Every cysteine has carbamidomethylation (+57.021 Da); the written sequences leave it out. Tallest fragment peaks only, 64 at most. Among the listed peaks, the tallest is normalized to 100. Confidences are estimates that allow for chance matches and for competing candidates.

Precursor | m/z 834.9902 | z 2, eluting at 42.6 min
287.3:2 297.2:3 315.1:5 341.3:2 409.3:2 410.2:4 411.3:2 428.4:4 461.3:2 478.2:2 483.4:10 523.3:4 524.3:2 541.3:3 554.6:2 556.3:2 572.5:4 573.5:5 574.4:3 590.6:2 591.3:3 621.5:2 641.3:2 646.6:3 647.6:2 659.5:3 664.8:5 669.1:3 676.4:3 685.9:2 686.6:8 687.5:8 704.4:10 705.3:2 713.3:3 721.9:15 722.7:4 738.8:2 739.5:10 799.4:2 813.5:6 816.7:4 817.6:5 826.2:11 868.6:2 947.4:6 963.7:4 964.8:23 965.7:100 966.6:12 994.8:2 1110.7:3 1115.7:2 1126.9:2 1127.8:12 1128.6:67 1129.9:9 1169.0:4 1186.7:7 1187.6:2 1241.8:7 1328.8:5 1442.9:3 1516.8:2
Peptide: LINSLYPEGQAPVK(+6)K(+6)
Reliability: 0.99
Alternatives: none found
PTMs: a heavy SILAC label on K14 and a heavy SILAC label on K15 | Theoretical neutral mass: 1667.9649 Da | Cleavages seen: 11 of 14 | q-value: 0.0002 | Source protein: Transgelin-2 (Tagln2, Q9WVA4) | Organism: Mus musculus | Order not shown by the fragments: G9-Q10, P12-V13
Annotated peaks:
287.3 2 y2
297.2 3 ?
315.1 5 ?
341.3 2 b3
409.3 2 ?
410.2 4 b4-H2O
411.3 2 ?
428.4 4 b4
461.3 2 ?
478.2 2 ?
483.4 10 y4
523.3 4 b5-H2O
524.3 2 ?
541.3 3 b5
554.6 2 y5
556.3 2 ?
572.5 4 ?
573.5 5 ?
574.4 3 ?
590.6 2 ?
591.3 3 ?
621.5 2 y11^2+
641.3 2 ?
646.6 3 ?
647.6 2 ?
659.5 3 ?
664.8 5 ?
669.1 3 ?
676.4 3 a6
685.9 2 ?
686.6 8 ?
687.5 8 b6-NH3
704.4 10 b6
705.3 2 b6 isotope
713.3 3 ?
721.9 15 y13^2+
722.7 4 ?
738.8 2 ?
739.5 10 y7
799.4 2 ?
813.5 6 ?
816.7 4 ?
817.6 5 ?
826.2 11 p-H2O^2+
868.6 2 y8
947.4 6 ?
963.7 4 ?
964.8 23 ?
965.7 100 y9
966.6 12 y9 isotope
994.8 2 ?
1110.7 3 y10-H2O
1115.7 2 b10
1126.9 2 ?
1127.8 12 ?
1128.6 67 y10
1129.9 9 ?
1169.0 4 ?
1186.7 7 b11
1187.6 2 b11 isotope
1241.8 7 y11
1328.8 5 y12
1442.9 3 y13
1516.8 2 b14

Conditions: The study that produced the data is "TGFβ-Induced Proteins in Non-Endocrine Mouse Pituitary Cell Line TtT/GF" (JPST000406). Sample source (organism): Mus musculus. The sample was digested using trypsin. Acquisition was done on LTQ Orbitrap. Fragment masses are of low resolution, good to about 0.5 m/z.